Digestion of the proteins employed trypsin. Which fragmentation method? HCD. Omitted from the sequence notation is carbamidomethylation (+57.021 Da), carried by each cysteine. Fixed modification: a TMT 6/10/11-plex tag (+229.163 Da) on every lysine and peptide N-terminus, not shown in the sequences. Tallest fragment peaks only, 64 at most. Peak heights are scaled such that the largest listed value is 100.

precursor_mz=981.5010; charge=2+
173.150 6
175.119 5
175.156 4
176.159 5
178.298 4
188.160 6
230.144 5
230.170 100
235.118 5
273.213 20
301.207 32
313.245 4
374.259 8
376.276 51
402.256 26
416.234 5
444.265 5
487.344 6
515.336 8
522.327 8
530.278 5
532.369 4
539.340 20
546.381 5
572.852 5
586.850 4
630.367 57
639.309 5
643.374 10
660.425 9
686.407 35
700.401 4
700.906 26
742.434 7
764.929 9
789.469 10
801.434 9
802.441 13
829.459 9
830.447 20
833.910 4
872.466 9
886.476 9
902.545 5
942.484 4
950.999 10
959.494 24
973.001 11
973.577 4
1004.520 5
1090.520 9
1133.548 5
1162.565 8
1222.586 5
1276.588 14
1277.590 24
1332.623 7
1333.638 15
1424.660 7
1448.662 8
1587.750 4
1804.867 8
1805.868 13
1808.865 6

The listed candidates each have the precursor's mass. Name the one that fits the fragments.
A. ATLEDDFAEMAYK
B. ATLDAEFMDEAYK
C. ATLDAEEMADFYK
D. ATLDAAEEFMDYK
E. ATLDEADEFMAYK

Best fit: C

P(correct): 0.99
Fragment assignments:
- whole tag, 230.170
- a1, 273.213
- b1, 301.207
- a2, 374.259
- y1, 376.276
- b2, 402.256
- a3, 487.344
- b3, 515.336
- y2, 539.340
- b4, 630.367
- y3, 686.407
- y4, 801.434
- b6, 830.447
- y5, 872.466
- b7, 959.494
- prec-NH3 2+, 973.001
- b8, 1090.520
- b10, 1276.588
- y9, 1332.623
Another precursor seems to contribute: VDKIEELDQENEAALENGIK, 3+, precursor 982.21. Ions: b2 444.265, y3 546.381, y4 660.425, y5 789.469, y6 902.545